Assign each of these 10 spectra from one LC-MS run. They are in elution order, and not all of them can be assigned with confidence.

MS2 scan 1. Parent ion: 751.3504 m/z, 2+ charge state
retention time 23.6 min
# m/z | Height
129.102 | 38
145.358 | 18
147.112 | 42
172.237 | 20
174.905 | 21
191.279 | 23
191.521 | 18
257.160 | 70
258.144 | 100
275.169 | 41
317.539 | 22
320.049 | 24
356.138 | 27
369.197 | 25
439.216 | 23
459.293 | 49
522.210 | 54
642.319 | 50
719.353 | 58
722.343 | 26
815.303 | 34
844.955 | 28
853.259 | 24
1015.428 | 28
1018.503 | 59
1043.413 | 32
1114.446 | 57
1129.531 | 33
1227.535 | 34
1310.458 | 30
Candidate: M[Oxidation]AHQSQ[Deamidated]DLDAIQK [0.95]
Modifications: oxidation on M1 and deamidation on Q6
Molecular formula: C61H100N18O24S
Observed mass: 1500.686 Da
Peak assignments: 129.10 y1-H2O | 147.11 y1 | 257.16 y2-H2O | 258.14 y2-NH3 | 275.17 y2 | 356.14 b3 | 459.29 y4 | 522.21 b9++ | 642.32 y11++ | 719.35 parent-CH4SO++ | 815.30 b7 | 1018.50 y9 | 1043.41 b9 | 1114.45 b10 | 1129.53 y10-NH3 | 1227.54 b11

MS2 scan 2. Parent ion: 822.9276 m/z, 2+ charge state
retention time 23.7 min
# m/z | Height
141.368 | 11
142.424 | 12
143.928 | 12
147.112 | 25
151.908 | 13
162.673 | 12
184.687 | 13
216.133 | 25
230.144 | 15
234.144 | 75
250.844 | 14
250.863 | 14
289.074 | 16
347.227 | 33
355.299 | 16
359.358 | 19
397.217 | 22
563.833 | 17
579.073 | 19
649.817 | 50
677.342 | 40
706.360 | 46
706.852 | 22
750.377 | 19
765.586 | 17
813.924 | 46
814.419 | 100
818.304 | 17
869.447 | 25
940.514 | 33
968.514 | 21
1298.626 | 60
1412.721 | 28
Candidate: [Delta:H(2)C(2)]-VRDKESQVSNELSK [0.35]; or anything else [0.65]
Observed mass: 1643.841 Da
Peak assignments: 147.11 y1 | 216.13 y2-H2O | 234.14 y2 | 347.23 y3 | 397.22 b3 | 649.82 b11++ | 677.34 y6 | 706.36 b12++ | 813.92 parent-H2O++ | 814.42 parent-NH3++ | 869.45 b7 | 940.51 a8 | 968.51 b8 | 1298.63 b11

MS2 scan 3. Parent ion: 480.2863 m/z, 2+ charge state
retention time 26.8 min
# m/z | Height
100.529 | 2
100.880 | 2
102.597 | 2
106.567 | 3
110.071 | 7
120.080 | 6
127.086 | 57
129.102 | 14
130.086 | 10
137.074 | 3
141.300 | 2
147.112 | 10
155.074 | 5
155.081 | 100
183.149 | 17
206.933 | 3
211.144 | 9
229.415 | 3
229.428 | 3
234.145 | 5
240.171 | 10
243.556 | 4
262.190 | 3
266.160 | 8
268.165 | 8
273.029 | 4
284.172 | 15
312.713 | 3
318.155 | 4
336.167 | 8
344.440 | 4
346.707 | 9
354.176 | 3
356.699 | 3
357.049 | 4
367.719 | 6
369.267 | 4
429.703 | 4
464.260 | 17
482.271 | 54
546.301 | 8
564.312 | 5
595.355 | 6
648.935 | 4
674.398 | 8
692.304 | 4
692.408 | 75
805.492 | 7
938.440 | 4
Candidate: GPIPLPTHK [0.99]
Modifications: none
Molecular formula: C45H74N12O11
Observed mass: 958.558 Da
Peak assignments: 110.07 immonium H | 127.09 a2 | 129.10 y1-H2O | 130.09 y1-NH3 | 147.11 y1 | 155.08 b2 | 183.15 PI-CO internal | 211.14 PI internal | 240.17 a3 | 266.16 y2-H2O | 268.17 b3 | 284.17 y2 | 318.16 PTH-H2O internal | 336.17 PTH internal | 346.71 y6++ | 464.26 y4-H2O | 482.27 y4 | 546.30 PLPTH internal | 595.36 y5 | 674.40 y6-H2O | 692.41 y6 | 805.49 y7

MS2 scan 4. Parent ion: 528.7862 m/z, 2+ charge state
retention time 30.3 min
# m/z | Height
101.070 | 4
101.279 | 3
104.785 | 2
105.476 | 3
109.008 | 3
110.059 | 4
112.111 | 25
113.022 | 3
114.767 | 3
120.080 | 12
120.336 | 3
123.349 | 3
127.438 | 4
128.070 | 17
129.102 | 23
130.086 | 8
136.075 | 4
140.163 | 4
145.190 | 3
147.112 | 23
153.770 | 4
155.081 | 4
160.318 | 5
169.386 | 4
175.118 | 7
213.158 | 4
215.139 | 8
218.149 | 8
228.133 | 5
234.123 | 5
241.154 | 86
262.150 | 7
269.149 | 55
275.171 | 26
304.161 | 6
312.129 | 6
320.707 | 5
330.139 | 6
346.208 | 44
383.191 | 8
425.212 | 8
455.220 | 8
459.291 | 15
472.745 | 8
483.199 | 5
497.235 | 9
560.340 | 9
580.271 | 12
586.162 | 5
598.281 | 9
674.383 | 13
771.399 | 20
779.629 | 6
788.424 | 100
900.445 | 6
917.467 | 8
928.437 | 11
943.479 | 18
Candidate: [Delta:H(2)C(2)]-IENNTIAGAK [0.85]; or anything else [0.15]
Modifications: an acetaldehyde adduct on the N-terminus
Observed mass: 1055.558 Da
Peak assignments: 112.11 a1 | 129.10 y1-H2O | 130.09 y1-NH3 | 147.11 y1 | 215.14 TI internal | 218.15 y2 | 241.15 a2 | 269.15 b2 | 275.17 y3 | 312.13 NNT-H2O internal | 330.14 NNT internal | 346.21 y4 | 383.19 b3 | 459.29 y5 | 497.24 b4 | 560.34 y6 | 580.27 b5-H2O | 598.28 b5 | 674.38 y7 | 771.40 y8-NH3 | 788.42 y8 | 900.45 y9-NH3 | 917.47 y9

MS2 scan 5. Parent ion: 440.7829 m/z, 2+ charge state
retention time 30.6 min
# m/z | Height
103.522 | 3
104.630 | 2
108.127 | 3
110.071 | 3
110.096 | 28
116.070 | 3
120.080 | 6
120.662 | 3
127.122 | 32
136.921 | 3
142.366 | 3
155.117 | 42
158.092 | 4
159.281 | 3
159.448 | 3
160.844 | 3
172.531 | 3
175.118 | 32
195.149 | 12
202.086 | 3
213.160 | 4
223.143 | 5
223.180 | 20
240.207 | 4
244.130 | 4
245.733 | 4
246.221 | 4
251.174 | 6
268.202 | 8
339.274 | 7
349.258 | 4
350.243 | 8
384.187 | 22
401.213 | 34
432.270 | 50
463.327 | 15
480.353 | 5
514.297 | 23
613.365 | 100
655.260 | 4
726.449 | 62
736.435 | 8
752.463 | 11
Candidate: [Delta:H(2)C(2)]-KLVLPER [0.90]
Modifications: an acetaldehyde adduct on the N-terminus
Observed mass: 879.551 Da
Peak assignments: 127.12 a1 | 155.12 b1 | 158.09 y1-NH3 | 175.12 y1 | 213.16 LV internal | 240.21 a2 | 251.17 b2-NH3 | 268.20 b2 | 339.27 a3 | 349.26 b3-H2O | 350.24 b3-NH3 | 384.19 y3-NH3 | 401.21 y3 | 432.27 parent-NH3++ | 463.33 b4-NH3 | 480.35 b4 | 514.30 y4 | 613.37 y5 | 726.45 y6

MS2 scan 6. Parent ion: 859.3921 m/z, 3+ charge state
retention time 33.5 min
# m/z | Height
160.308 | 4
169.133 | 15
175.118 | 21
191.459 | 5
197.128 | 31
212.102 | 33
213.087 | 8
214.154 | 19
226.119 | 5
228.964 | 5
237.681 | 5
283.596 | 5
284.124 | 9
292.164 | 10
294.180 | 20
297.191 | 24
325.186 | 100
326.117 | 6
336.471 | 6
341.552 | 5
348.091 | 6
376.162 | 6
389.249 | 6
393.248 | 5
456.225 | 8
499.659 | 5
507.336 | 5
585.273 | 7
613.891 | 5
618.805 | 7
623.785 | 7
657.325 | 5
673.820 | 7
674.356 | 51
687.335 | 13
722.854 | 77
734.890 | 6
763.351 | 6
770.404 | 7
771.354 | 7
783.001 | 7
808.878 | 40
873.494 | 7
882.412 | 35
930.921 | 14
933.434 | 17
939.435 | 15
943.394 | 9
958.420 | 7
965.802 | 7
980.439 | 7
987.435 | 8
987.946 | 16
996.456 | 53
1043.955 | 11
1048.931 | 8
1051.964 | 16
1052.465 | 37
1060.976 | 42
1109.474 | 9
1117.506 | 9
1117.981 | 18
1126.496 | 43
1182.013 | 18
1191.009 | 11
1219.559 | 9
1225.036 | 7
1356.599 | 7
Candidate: [Delta:H(2)C(2)]-IGQMENNFGDAHFRGSDNGNTIR [0.85]; or anything else [0.15]
Modifications: an acetaldehyde adduct on the N-terminus
Observed mass: 2575.154 Da
Peak assignments: 169.13 a2 | 175.12 y1 | 197.13 b2 | 297.19 a3 | 325.19 b3 | 376.16 NNF internal | 389.25 y3 | 456.23 b4 | 585.27 b5 | 618.81 y11++ | 657.33 y6-NH3 | 674.36 y6 | 687.34 y12++ | 722.85 y13++ | 808.88 y15++ | 882.41 y16++ | 930.92 y17-NH3++ | 933.43 y9 | 939.44 y17++ | 943.39 b8-NH3 | 987.95 y18-NH3++ | 996.46 y18++ | 1051.96 y19-H2O++ | 1052.47 y19-NH3++ | 1060.98 y19++ | 1117.98 y20-NH3++ | 1126.50 y20++ | 1182.01 y21-NH3++

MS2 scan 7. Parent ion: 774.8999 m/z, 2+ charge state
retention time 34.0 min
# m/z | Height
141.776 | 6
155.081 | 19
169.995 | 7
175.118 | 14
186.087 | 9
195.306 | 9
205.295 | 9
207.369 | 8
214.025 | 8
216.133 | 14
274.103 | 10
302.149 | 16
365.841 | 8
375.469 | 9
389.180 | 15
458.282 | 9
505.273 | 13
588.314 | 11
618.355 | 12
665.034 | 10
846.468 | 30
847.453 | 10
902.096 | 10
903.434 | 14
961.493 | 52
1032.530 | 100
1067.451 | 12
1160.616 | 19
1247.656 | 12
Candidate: [Delta:H(2)C(2)]-AGFSKADEVLATASR [0.90]
Modifications: an acetaldehyde adduct on the N-terminus
Observed mass: 1547.785 Da
Peak assignments: 155.08 b2 | 175.12 y1 | 216.13 SK internal | 302.15 b3 | 389.18 b4 | 505.27 y5 | 588.31 b6 | 618.36 y6 | 846.47 y8 | 961.49 y9 | 1032.53 y10 | 1160.62 y11 | 1247.66 y12

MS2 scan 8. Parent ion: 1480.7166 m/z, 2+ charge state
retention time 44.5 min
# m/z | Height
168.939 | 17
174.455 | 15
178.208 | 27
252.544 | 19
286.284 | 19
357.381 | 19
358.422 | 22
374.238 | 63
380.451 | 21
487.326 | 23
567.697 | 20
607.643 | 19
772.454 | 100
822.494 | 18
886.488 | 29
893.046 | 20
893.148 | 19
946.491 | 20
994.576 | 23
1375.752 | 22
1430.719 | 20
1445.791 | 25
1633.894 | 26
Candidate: YTDENNKSM[Oxidation]NISTALVEFNPSTINLK with an M+1 precursor [0.60]; or anything else [0.40]
Observed mass: 2959.419 Da (M+1 peak)
Peak assignments: 374.24 y3 | 487.33 y4 | 772.45 y7 | 886.49 y8 | 1445.79 y13 | 1633.89 y15

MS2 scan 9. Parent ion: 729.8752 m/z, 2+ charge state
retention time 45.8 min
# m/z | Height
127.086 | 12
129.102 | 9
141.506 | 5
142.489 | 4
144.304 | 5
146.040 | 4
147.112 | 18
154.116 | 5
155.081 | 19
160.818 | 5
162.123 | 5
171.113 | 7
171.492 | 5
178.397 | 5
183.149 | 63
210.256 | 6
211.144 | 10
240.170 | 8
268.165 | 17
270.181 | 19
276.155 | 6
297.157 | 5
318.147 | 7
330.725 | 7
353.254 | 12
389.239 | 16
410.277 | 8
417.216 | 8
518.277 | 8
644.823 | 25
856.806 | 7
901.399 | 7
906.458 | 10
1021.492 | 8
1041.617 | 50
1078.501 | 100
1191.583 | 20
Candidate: LGPIGDW[Dioxidation]GLEIEK [0.85]; or anything else [0.15]
Modifications: dioxidation on W7
Molecular formula: C66H103N15O22
Observed mass: 1457.736 Da
Peak assignments: 127.09 GP-CO internal | 129.10 y1-H2O | 147.11 y1 | 155.08 GP internal | 171.11 b2 | 183.15 PI-CO internal | 211.14 PI internal | 240.17 a3 | 268.17 b3 | 276.16 y2 | 389.24 y3 | 518.28 y4 | 644.82 y11++ | 906.46 y7 | 1021.49 y8 | 1078.50 y9 | 1191.58 y10

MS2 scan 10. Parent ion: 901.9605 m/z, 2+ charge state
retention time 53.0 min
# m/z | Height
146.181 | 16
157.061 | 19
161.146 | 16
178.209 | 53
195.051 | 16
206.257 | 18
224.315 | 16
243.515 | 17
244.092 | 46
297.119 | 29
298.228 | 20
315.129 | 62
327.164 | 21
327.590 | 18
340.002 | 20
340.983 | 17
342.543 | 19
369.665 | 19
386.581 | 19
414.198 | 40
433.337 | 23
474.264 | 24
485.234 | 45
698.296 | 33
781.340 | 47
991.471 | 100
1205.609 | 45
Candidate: [Acetyl]-SNAVAITLPIGDEADFK [0.40]; or anything else [0.60]
Observed mass: 1801.906 Da
Peak assignments: 244.09 b2 | 297.12 b3-H2O | 315.13 b3 | 414.20 b4 | 485.23 b5 | 781.34 y7 | 991.47 y9 | 1205.61 y11

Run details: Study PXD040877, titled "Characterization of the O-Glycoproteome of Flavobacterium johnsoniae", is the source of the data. The sample was prepared from Flavobacterium johnsoniae UW101. The digesting enzyme was trypsin. Instrument of acquisition: Orbitrap Fusion Lumos.